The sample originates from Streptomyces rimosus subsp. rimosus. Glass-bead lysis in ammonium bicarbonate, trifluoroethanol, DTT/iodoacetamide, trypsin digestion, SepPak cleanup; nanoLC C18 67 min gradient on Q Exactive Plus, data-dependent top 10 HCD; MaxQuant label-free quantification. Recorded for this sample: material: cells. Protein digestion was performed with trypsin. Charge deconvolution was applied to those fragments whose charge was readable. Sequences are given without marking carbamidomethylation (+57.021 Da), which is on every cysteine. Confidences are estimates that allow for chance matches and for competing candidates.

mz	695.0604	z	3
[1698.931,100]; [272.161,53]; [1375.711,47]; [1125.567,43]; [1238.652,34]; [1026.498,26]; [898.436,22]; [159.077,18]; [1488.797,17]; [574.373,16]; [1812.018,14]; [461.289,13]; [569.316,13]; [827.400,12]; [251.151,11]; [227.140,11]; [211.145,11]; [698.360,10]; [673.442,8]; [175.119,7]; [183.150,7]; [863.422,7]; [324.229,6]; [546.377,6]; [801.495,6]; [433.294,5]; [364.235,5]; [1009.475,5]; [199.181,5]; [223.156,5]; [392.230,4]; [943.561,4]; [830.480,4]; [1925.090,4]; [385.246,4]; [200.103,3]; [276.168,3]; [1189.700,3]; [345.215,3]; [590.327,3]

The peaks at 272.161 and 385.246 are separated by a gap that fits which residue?
The distance between the peaks is 113.085, which fits the residue mass of leucine or isoleucine (L/I), 113.084.

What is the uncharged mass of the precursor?
2082.159 Da, found by subtracting 1.00728 from the m/z and multiplying the difference by 3.

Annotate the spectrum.
mz,ion
175.119,y1
276.168,y2
569.316,y5
698.360,y6
827.400,y7
898.436,y8
1026.498,y9
1125.567,y10
1238.652,y11
1375.711,y12
1488.797,y13
1698.931,y15
1812.018,y16
1925.090,y17
159.077,b2
272.161,b3
385.246,b4
1009.475,y9-17
183.150,LP-28 internal
200.103,QA internal
211.145,LP internal
223.156,LH-28 internal
251.151,LH internal
324.229,LLP internal
364.235,LLH internal
461.289,PLLH internal
574.373,PLLHL internal
673.442,PLLHLV internal

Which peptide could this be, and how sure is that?
SALLPLLHLVQAEEGHVTR 99%

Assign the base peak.
Identity of m/z 1698.931: y15 - the last 15 residues (PLLHLVQAEEGHVTR), charge 1+.